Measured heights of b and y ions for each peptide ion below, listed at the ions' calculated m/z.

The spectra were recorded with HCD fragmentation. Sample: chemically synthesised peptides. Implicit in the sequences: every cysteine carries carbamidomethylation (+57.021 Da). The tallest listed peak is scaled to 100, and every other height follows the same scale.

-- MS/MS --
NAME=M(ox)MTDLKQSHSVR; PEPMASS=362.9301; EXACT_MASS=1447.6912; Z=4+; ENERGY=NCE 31
175.119 ... 52 <y1>, 181.113 ... 2 <y3++>, 249.643 ... 24 <y4++>, 274.187 ... 16 <y2>, 279.083 ... 26 <b2>
281.159 ... 2 <y7+++>, 293.159 ... 12 <y5++>, 318.854 ... 53 <y8+++>, 357.188 ... 20 <y6++>, 361.219 ... 100 <y3>
380.131 ... 4 <b3>, 390.879 ... 7 <y10+++>, 421.236 ... 89 <y7++>, 434.559 ... 1 <y11+++>, 477.778 ... 33 <y8++>
495.158 ... 11 <b4>, 498.278 ... 35 <y4>, 535.291 ... 26 <y9++>, 585.310 ... 73 <y5>, 585.815 ... 9 <y10++>
713.369 ... 64 <y6>, 841.464 ... 8 <y7>

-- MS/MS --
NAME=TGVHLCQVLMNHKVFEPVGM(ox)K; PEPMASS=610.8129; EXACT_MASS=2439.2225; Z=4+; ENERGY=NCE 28
147.113 ... 19 <y1>, 159.076 ... 7 <b2>, 274.149 ... 31 <y5++>, 294.148 ... 4 <y2>, 334.663 ... 4 <b6++>
351.170 ... 24 <y3>, 395.204 ... 8 <b4>, 398.692 ... 45 <b7++>, 448.226 ... 28 <b8++>, 450.238 ... 16 <y4>
504.768 ... 6 <b9++>, 508.288 ... 12 <b5>, 515.935 ... 14 <y13+++>, 539.950 ... 5 <b14+++>, 547.291 ... 61 <y5>
548.958 ... 4 <y14+++>, 588.973 ... 12 <b15+++>, 594.316 ... 19 <y10++>, 627.310 ... 4 <b11++>, 631.987 ... 8 <b16+++>
651.337 ... 27 <y11++>, 664.338 ... 7 <b17+++>, 668.318 ... 16 <b6>, 676.333 ... 12 <y6>, 697.361 ... 6 <b18+++>
716.368 ... 4 <b19+++>, 716.857 ... 63 <y12++>, 728.369 ... 17 <y18+++>, 759.887 ... 12 <b13++>, 761.392 ... 11 <y19+++>
765.380 ... 16 <b20+++>, 773.399 ... 100 <y13++>, 780.399 ... 17 <y20+++>, 796.377 ... 67 <b7>, 809.421 ... 19 <b14++>
822.934 ... 34 <y14++>, 823.402 ... 36 <y7>, 882.955 ... 4 <b15++>, 886.963 ... 6 <y15++>, 895.445 ... 46 <b8>
922.470 ... 16 <y8>, 947.477 ... 14 <b16++>, 1008.530 ... 10 <b9>, 1050.565 ... 8 <y9>

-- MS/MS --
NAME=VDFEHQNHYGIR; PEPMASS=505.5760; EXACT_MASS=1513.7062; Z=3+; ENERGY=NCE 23
175.119 ... 3 <y1>, 215.103 ... 25 <b2>, 288.203 ... 1 <y2>, 323.177 ... 3 <y5++>, 345.224 ... 11 <y3>
362.171 ... 4 <b3>, 380.198 ... 2 <y6++>, 444.228 ... 6 <y7++>, 491.214 ... 4 <b4>, 504.220 ... 15 <b8++>
508.288 ... 15 <y4>, 512.757 ... 39 <y8++>, 577.279 ... 23 <y9++>, 585.752 ... 5 <b9++>, 614.263 ... 1 <b10++>
628.273 ... 2 <b5>, 645.347 ... 2 <y5>, 650.813 ... 94 <y10++>, 670.805 ... 1 <b11++>, 708.326 ... 100 <y11++>
756.331 ... 1 <b6>, 759.390 ... 2 <y6>, 870.374 ... 2 <b7>, 887.448 ... 2 <y7>, 1007.433 ... 1 <b8>

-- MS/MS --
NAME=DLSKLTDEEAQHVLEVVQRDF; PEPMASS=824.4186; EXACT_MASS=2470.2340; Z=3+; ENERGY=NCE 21
166.086 ... 34 <y1>, 279.168 ... 14 <b5++>, 621.336 ... 24 <y10++>, 664.341 ... 17 <y5>, 684.326 ... 48 <b12++>
720.883 ... 18 <y12++>, 733.860 ... 100 <b13++>, 763.410 ... 29 <y6>, 773.404 ... 31 <b7>, 785.405 ... 15 <y13++>
790.402 ... 32 <b14++>, 849.926 ... 59 <y14++>, 854.923 ... 32 <b15++>, 953.991 ... 15 <b17++>, 1005.536 ... 56 <y8>
1014.505 ... 32 <y17++>, 1018.021 ... 24 <b18++>, 1153.585 ... 17 <b20++>, 1178.611 ... 19 <y20++>

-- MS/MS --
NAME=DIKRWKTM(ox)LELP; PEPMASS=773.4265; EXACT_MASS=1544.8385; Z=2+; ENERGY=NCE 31
116.071 ... 21 <y1>, 229.118 ... 10 <b2>, 229.155 ... 8 <y2>, 538.289 ... 6 <b8++>, 594.832 ... 14 <b9++>
659.353 ... 47 <b10++>, 715.895 ... 100 <b11++>, 827.489 ... 10 <b6>

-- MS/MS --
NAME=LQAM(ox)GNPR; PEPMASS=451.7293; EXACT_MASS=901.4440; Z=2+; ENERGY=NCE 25
242.150 ... 39 <b2>, 272.172 ... 9 <y2>, 313.187 ... 11 <b3>, 395.187 ... 13 <y7++>, 443.236 ... 5 <y4>
590.271 ... 9 <y5>, 661.309 ... 100 <y6>, 789.367 ... 6 <y7>

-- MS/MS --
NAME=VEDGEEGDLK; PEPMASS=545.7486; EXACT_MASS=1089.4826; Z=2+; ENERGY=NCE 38
147.113 ... 100 <y1>, 229.118 ... 56 <b2>, 260.197 ... 82 <y2>, 344.145 ... 8 <b3>, 375.224 ... 13 <y3>
432.245 ... 40 <y4>, 561.288 ... 48 <y5>, 690.330 ... 16 <y6>, 747.352 ... 41 <y7>, 862.379 ... 93 <y8>
991.421 ... 39 <y9>

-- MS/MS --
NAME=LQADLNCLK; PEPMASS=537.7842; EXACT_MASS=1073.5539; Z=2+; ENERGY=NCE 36
147.113 ... 9 <y1>, 242.150 ... 43 <b2>, 260.197 ... 8 <y2>, 313.187 ... 5 <b3>, 324.181 ... 1 <y5++>
420.228 ... 28 <y3>, 428.214 ... 3 <b4>, 481.242 ... 1 <y8++>, 534.270 ... 31 <y4>, 647.354 ... 36 <y5>
762.381 ... 28 <y6>, 833.419 ... 100 <y7>, 961.477 ... 6 <y8>

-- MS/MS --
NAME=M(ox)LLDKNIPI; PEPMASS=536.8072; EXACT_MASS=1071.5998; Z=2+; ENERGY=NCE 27
132.102 ... 1 <y1>, 229.155 ... 100 <y2>, 261.127 ... 7 <b2>, 342.239 ... 1 <y3>, 366.191 ... 1 <b6++>
374.211 ... 7 <b3>, 422.733 ... 1 <b7++>, 471.260 ... 8 <b8++>, 489.238 ... 3 <b4>, 617.333 ... 4 <b5>
699.404 ... 5 <y6>, 731.376 ... 13 <b6>, 812.488 ... 7 <y7>, 844.460 ... 49 <b7>, 925.572 ... 1 <y8>
941.512 ... 2 <b8>

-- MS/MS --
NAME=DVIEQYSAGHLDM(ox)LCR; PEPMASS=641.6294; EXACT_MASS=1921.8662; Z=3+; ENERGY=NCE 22
175.119 ... 1 <y1>, 215.103 ... 49 <b2>, 298.138 ... 1 <y4++>, 328.187 ... 19 <b3>, 335.150 ... 1 <y2>
412.194 ... 1 <y6++>, 448.234 ... 1 <y3>, 457.229 ... 7 <b4>, 480.723 ... 1 <y7++>, 509.234 ... 5 <y8++>
544.752 ... 6 <y9++>, 550.754 ... 1 <b10++>, 585.288 ... 3 <b5>, 588.268 ... 20 <y10++>, 595.269 ... 2 <y4>
607.296 ... 1 <b11++>, 669.800 ... 40 <y11++>, 710.296 ... 2 <y5>, 733.829 ... 46 <y12++>, 748.351 ... 2 <b6>
798.351 ... 100 <y13++>, 823.380 ... 4 <y6>, 835.383 ... 1 <b7>, 854.893 ... 95 <y14++>, 906.420 ... 1 <b8>
960.439 ... 1 <y7>, 1017.460 ... 1 <y8>, 1088.498 ... 1 <y9>, 1175.530 ... 1 <y10>

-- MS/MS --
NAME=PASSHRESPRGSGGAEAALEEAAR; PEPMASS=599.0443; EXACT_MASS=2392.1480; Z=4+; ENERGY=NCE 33
169.097 ... 11 <b2>, 175.119 ... 12 <y1>, 246.156 ... 6 <y2>, 256.129 ... 4 <b3>, 317.193 ... 21 <y3>
344.685 ... 8 <y6++>, 446.236 ... 47 <y4>, 455.220 ... 4 <b14+++>, 478.899 ... 5 <b15+++>, 521.913 ... 31 <b16+++>
545.593 ... 24 <b17+++>, 569.272 ... 5 <b18+++>, 575.278 ... 88 <y5>, 682.327 ... 9 <b14++>, 684.339 ... 4 <y20+++>
688.362 ... 52 <y6>, 717.845 ... 37 <b15++>, 742.360 ... 29 <y22+++>, 759.400 ... 26 <y7>, 766.039 ... 41 <y23+++>
782.367 ... 100 <b16++>, 817.885 ... 73 <b17++>, 830.437 ... 11 <y8>, 853.404 ... 94 <b18++>, 909.946 ... 11 <b19++>

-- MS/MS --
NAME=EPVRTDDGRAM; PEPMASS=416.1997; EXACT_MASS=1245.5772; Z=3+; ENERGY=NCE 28
150.058 ... 5 <y1>, 227.103 ... 10 <b2>, 332.640 ... 2 <y6++>, 434.218 ... 25 <y4>, 461.214 ... 100 <y8++>
510.748 ... 18 <y9++>, 549.245 ... 21 <y5>, 559.275 ... 6 <y10++>, 664.272 ... 13 <y6>, 765.320 ... 7 <y7>

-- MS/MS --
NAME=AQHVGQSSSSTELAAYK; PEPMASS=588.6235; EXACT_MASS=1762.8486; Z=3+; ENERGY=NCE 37
147.113 ... 50 <y1>, 200.103 ... 17 <b2>, 310.176 ... 63 <y2>, 337.162 ... 100 <b3>, 381.213 ... 58 <y3>
436.230 ... 51 <b4>, 452.250 ... 57 <y4>, 493.252 ... 17 <b5>, 565.334 ... 39 <y5>, 621.310 ... 42 <b6>
694.377 ... 54 <y6>, 708.342 ... 29 <b7>, 795.425 ... 41 <y7>, 882.457 ... 65 <y8>, 969.489 ... 33 <y9>
1056.521 ... 16 <y10>